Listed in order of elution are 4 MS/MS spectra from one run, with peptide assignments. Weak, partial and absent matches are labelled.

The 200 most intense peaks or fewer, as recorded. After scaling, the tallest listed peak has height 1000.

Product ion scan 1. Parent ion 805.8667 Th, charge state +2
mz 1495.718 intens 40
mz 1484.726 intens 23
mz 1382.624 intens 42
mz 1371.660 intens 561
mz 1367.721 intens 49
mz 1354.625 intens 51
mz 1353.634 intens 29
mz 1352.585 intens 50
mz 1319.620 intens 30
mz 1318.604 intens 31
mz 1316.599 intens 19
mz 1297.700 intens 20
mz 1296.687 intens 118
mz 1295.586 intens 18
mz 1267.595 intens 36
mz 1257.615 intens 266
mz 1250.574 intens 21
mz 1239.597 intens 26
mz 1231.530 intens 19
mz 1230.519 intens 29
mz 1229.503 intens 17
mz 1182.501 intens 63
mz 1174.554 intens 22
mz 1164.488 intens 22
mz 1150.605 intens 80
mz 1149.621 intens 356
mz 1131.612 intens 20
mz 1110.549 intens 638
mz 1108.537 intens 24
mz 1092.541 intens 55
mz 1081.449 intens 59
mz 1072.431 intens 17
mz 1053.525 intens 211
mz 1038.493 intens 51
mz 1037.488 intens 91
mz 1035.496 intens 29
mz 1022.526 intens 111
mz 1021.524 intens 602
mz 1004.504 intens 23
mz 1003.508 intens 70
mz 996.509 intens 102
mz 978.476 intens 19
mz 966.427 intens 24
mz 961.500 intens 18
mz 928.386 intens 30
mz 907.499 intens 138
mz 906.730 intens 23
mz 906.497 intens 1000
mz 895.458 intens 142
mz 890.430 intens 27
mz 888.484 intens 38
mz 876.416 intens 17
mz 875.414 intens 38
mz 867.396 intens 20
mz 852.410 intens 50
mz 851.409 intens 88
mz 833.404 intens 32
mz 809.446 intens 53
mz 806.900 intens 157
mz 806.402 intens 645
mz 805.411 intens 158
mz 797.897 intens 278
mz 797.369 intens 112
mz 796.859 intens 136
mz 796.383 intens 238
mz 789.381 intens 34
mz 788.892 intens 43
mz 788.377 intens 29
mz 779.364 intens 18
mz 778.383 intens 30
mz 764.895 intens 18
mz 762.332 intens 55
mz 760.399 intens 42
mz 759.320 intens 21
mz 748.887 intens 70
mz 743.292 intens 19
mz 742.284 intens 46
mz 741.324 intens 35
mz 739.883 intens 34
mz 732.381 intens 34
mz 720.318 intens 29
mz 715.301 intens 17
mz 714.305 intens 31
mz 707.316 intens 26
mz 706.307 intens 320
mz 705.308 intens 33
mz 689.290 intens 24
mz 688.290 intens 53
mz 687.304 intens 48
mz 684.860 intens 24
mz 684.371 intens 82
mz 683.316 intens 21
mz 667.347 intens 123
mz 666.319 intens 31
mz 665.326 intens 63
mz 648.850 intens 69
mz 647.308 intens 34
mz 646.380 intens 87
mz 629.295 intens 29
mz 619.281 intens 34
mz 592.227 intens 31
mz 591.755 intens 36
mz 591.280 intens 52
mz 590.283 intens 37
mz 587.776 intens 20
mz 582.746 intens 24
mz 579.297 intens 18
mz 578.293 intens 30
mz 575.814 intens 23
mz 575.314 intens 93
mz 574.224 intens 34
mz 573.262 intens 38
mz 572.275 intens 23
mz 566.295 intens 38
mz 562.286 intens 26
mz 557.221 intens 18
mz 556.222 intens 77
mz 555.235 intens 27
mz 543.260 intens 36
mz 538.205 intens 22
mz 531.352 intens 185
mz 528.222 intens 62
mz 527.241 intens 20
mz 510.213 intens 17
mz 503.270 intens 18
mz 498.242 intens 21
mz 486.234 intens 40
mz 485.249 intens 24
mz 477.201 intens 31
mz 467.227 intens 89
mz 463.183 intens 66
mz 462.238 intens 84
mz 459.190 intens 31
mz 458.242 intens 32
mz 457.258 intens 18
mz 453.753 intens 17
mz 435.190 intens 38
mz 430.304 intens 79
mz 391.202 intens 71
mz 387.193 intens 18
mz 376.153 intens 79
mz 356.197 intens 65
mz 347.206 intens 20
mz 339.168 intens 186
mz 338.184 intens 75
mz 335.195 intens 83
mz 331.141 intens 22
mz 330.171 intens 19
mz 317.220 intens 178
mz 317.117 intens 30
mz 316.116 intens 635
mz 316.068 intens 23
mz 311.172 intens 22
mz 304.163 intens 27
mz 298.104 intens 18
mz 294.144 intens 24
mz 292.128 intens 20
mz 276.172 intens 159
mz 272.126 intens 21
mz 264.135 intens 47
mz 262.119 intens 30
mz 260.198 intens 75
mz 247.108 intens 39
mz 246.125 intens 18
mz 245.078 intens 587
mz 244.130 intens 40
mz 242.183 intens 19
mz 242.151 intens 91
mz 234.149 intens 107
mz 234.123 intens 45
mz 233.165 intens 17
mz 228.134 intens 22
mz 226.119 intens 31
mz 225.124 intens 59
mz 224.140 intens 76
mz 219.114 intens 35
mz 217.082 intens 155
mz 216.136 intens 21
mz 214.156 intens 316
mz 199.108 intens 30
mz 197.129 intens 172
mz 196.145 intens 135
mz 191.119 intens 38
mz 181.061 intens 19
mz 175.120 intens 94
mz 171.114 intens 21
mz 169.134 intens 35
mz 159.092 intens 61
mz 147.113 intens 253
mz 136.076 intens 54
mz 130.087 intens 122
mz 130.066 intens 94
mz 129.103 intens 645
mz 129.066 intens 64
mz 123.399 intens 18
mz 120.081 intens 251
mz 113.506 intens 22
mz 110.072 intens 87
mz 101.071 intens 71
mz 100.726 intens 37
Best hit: QYGSHWWSGWTSK selected as M+1
Probability: 0.70
Alternatives: none of these 0.30
Observed mass: 1609.719 Da (M+1 peak)
Identified fragments: 147.113 -> y1, 234.149 -> y2, 335.195 -> y3, 578.293 -> y5, 665.326 -> y6, 851.409 -> y7, 1037.488 -> y8, 1174.554 -> y9, 587.776 -> y9^2+, 1318.604 -> y11, 292.128 -> b2, 759.320 -> b6, 129.103 -> y1-H2O, 130.087 -> y1-NH3, 216.136 -> y2-H2O, 503.270 -> y4-H2O, 647.308 -> y6-H2O, 833.404 -> y7-H2O, 331.141 -> b3-H2O, 555.235 -> b5-H2O, 556.222 -> b5-NH3, 928.386 -> b7-NH3, 1072.431 -> b9-NH3, 101.071 -> a1, 264.135 -> a2, 796.859 -> precursor-NH3^2+, 110.072 -> imm(H), 136.076 -> imm(Y), 159.092 -> imm(W), 557.221 -> b5-NH3 13C, 579.297 -> y5 13C, 852.410 -> y7 13C, 1038.493 -> y8 13C

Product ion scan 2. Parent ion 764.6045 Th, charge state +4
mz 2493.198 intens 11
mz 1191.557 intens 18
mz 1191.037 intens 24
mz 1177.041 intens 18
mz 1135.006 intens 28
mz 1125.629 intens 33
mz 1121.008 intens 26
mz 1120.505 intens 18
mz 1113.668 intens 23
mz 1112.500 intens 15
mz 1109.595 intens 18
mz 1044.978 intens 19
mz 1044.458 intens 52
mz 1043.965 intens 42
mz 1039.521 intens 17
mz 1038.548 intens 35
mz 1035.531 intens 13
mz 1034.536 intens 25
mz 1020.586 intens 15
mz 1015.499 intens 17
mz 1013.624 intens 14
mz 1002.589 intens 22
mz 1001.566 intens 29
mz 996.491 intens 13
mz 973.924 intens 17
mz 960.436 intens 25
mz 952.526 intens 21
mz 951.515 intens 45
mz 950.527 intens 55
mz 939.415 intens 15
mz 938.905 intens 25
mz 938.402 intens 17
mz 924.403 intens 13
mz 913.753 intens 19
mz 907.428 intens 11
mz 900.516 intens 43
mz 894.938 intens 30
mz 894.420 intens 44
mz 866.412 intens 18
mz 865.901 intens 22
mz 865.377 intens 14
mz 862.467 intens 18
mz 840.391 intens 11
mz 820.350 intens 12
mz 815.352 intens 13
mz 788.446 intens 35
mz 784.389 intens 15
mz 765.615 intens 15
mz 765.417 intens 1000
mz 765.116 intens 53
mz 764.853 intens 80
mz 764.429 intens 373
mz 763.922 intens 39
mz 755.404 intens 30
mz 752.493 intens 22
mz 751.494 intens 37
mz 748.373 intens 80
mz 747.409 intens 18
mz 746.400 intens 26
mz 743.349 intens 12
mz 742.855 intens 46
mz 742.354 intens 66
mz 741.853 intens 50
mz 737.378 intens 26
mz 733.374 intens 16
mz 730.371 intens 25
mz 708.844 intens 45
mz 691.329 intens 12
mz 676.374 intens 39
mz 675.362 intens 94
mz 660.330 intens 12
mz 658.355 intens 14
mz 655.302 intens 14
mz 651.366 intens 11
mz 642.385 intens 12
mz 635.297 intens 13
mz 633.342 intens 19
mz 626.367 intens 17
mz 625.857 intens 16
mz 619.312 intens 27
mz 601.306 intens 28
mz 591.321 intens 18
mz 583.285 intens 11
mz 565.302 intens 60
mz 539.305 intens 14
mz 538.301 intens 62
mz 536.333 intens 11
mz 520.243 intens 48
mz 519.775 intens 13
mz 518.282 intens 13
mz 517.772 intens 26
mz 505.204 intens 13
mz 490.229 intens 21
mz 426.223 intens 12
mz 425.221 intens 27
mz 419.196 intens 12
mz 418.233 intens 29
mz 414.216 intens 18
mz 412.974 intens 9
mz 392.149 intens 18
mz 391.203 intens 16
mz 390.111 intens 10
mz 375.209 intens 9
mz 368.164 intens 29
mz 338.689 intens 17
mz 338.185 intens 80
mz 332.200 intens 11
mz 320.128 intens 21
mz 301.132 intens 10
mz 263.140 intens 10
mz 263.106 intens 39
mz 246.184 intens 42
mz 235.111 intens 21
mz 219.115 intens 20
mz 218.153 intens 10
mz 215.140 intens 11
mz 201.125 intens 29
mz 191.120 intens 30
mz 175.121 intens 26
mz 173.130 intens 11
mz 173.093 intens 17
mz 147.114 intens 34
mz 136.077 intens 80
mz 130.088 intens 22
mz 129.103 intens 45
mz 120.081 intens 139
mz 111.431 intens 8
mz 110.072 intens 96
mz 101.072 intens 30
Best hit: FAVANYTEHSLGSGSSTQAASYIHLSYR and a calcium ion in place of two protons (+37.947 Da), position not fixed by the fragments
Probability: 0.40
Alternatives: none of these 0.60
Observed mass: 3054.389 Da
Identified fragments: 175.121 -> y1, 338.185 -> y2, 425.221 -> y3, 538.301 -> y4, 675.362 -> y5, 788.446 -> y6, 951.515 -> y7, 1038.548 -> y8, 519.775 -> y8^2+, 1109.595 -> y9, 219.115 -> b2, 938.402 -> b18^2+, 973.924 -> b19^2+, 1191.037 -> b23^2+, 865.377 -> b17-H2O^2+, 1043.965 -> b21-H2O^2+, 191.120 -> a2, 414.216 -> internal YIH, 101.072 -> imm(Q), 110.072 -> imm(H), 120.081 -> imm(F), 136.077 -> imm(Y), 426.223 -> y3 13C, 539.305 -> y4 13C, 938.905 -> b18^2+ 13C, 939.415 -> b18^2+ 13C2, 952.526 -> y7 13C, 1044.458 -> b21-H2O^2+ 13C

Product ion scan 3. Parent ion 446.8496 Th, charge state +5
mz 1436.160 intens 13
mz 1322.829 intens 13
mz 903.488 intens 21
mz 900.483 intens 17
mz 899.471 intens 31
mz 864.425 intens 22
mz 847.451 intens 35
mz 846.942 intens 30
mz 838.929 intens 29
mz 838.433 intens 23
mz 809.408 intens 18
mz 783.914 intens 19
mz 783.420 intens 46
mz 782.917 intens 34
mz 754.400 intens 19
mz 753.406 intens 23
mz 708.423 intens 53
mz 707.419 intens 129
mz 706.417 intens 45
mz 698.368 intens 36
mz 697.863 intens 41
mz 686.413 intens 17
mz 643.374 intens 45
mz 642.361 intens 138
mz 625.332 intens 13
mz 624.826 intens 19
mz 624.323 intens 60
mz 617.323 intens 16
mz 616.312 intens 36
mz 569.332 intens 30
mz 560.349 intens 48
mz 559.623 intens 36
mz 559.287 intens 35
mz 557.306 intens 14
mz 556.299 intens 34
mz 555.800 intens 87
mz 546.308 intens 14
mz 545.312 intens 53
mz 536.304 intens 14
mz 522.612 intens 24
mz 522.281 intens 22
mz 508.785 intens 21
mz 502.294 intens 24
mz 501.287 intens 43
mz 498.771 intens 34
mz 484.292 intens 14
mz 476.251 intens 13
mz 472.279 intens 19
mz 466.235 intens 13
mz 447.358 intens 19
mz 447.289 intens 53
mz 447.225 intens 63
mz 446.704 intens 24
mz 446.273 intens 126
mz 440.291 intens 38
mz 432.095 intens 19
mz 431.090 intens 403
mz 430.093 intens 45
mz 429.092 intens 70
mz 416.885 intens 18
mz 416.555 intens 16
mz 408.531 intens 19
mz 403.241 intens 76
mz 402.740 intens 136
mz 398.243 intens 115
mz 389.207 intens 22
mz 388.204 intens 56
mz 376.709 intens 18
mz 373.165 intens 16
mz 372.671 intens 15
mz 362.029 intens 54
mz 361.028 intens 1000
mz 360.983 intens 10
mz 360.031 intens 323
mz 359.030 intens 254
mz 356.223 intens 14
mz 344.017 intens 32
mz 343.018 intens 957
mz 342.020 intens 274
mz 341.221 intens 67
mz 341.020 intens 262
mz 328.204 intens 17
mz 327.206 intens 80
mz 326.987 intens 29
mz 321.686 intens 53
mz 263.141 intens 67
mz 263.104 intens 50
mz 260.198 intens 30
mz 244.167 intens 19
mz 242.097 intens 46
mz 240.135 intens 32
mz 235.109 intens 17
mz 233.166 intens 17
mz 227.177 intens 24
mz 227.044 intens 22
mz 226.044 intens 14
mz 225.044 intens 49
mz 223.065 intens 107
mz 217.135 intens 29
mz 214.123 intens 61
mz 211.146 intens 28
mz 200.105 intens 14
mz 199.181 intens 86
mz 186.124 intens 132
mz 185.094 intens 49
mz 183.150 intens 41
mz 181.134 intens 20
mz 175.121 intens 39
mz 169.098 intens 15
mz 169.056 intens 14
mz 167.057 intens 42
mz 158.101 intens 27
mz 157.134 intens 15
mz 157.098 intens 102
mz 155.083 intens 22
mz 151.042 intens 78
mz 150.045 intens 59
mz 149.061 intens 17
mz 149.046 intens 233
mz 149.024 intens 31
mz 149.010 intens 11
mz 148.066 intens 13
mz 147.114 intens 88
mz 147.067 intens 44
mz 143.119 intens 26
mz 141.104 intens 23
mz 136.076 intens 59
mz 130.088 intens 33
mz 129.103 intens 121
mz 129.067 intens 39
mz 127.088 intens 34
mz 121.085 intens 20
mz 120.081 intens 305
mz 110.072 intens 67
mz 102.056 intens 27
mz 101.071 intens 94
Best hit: AQKPLQGIFHNAVFNSFRR
Probability: 0.90
Alternatives: -
Mods: none
Intensity explained: 13%
Protein match: Cytochrome b-c1 complex subunit 8, mitochondrial (QCR8, P08525)
Observed mass: 2229.212 Da
Identified fragments: 175.121 -> y1, 498.771 -> y8^2+, 555.800 -> y9^2+, 624.323 -> y10^2+, 416.555 -> y10^3+, 697.863 -> y11^2+, 754.400 -> y12^2+, 782.917 -> y13^2+, 522.281 -> y13^3+, 846.942 -> y14^2+, 903.488 -> y15^2+, 200.105 -> b2, 328.204 -> b3, 809.408 -> y6-NH3, 838.433 -> y14-NH3^2+, 101.071 -> imm(Q), 110.072 -> imm(H), 120.081 -> imm(F), 121.085 -> imm(F) 13C, 522.612 -> y13^3+ 13C, 556.299 -> y9^2+ 13C, 624.826 -> y10^2+ 13C, 625.332 -> y10^2+ 13C2, 698.368 -> y11^2+ 13C, 783.420 -> y13^2+ 13C, 838.929 -> y14-NH3^2+ 13C, 847.451 -> y14^2+ 13C

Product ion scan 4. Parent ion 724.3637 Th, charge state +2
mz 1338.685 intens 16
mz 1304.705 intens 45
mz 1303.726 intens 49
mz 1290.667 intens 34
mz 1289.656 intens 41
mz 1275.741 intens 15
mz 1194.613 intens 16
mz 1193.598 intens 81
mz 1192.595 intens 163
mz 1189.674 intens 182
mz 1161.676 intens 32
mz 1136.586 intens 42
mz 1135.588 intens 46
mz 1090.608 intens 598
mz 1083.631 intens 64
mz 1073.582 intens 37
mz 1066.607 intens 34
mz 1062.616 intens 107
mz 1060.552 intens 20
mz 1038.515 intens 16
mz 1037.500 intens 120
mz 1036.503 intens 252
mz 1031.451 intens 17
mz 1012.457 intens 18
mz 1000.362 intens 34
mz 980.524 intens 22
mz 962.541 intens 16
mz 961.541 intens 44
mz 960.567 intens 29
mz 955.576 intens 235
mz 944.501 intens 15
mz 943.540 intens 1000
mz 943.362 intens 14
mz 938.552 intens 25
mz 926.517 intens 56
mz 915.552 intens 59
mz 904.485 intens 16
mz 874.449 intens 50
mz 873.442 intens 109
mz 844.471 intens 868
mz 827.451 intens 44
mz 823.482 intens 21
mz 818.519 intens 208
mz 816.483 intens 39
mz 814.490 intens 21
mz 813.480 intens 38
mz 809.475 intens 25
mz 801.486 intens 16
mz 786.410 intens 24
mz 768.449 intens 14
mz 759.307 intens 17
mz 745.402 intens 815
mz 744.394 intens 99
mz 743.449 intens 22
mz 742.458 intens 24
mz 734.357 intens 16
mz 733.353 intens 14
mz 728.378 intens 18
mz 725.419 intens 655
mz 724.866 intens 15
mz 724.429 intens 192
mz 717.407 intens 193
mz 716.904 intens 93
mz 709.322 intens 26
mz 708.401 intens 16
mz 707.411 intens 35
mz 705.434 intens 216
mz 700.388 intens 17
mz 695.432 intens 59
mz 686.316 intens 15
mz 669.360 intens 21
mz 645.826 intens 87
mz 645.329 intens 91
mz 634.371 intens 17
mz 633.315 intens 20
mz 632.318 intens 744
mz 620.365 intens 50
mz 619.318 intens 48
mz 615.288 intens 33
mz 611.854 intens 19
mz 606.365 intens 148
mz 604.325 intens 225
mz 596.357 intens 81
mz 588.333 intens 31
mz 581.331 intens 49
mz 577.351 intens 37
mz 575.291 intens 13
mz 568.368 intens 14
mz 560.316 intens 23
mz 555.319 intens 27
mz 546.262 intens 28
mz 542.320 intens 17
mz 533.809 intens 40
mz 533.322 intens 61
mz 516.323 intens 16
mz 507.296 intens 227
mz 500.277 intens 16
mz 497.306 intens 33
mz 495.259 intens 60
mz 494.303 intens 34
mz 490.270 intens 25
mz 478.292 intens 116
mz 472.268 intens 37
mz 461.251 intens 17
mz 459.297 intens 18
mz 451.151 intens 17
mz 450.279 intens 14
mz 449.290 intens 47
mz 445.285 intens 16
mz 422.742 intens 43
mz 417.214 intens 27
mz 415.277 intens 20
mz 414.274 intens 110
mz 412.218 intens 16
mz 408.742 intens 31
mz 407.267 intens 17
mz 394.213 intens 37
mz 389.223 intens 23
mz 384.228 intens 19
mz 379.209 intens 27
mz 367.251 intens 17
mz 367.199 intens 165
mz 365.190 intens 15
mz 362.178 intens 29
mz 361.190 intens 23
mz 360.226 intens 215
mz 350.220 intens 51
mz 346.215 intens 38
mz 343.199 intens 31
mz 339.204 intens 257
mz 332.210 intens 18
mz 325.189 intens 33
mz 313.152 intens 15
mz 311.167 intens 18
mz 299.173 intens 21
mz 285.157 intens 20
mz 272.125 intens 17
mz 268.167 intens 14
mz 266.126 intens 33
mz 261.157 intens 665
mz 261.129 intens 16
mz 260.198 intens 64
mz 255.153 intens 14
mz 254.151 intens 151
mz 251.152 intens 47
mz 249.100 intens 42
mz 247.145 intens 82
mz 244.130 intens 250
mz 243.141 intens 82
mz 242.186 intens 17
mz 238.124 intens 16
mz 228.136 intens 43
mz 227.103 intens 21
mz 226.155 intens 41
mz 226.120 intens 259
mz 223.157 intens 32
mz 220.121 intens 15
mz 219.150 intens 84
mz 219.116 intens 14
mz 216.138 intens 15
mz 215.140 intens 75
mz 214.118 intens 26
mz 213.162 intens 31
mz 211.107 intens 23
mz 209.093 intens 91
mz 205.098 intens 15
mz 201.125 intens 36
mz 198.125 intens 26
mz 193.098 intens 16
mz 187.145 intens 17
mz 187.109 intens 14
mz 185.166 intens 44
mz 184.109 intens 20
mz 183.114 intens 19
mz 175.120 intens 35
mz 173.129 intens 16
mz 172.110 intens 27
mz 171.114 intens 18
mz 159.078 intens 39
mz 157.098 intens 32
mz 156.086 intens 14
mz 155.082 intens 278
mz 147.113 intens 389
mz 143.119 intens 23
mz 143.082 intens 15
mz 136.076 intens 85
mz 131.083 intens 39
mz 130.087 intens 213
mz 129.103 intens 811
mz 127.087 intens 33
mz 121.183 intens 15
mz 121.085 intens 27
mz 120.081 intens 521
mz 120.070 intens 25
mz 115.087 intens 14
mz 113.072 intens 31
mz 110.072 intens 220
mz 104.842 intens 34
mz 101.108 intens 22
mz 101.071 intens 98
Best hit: GTPGVYEYSSFLK
Probability: 0.99
Alternatives: -
Mods: none
Intensity explained: 22%
Protein match: External NADH-ubiquinone oxidoreductase 1, mitochondrial (NDE1, P40215)
Observed mass: 1446.713 Da
Identified fragments: 147.113 -> y1, 260.198 -> y2, 407.267 -> y3, 494.303 -> y4, 581.331 -> y5, 744.394 -> y6, 873.442 -> y7, 1036.503 -> y8, 1135.588 -> y9, 1192.595 -> y10, 1289.656 -> y11, 645.329 -> y11^2+, 159.078 -> b2, 313.152 -> b4, 412.218 -> b5, 575.291 -> b6, 129.103 -> y1-H2O, 130.087 -> y1-NH3, 242.186 -> y2-H2O, 238.124 -> b3-H2O, 394.213 -> b5-H2O, 686.316 -> b7-H2O, 131.083 -> a2, 228.136 -> a3, 285.157 -> a4, 384.228 -> a5, 101.108 -> imm(K), 120.081 -> imm(F), 136.076 -> imm(Y), 121.085 -> imm(F) 13C, 645.826 -> y11^2+ 13C, 874.449 -> y7 13C, 1037.500 -> y8 13C, 1136.586 -> y9 13C, 1193.598 -> y10 13C, 1290.667 -> y11 13C

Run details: The sample is from Saccharomyces cerevisiae. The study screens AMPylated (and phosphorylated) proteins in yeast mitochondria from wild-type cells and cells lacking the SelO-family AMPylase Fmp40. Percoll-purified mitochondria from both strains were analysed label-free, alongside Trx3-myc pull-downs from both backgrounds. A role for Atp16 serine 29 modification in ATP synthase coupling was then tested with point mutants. Sample conditions: material: mitochondria; genotype: fmp40 deletion; method: Orbitrap Exploris 480, DDA positive mode. The protease used was trypsin. How were the ions fragmented? By HCD.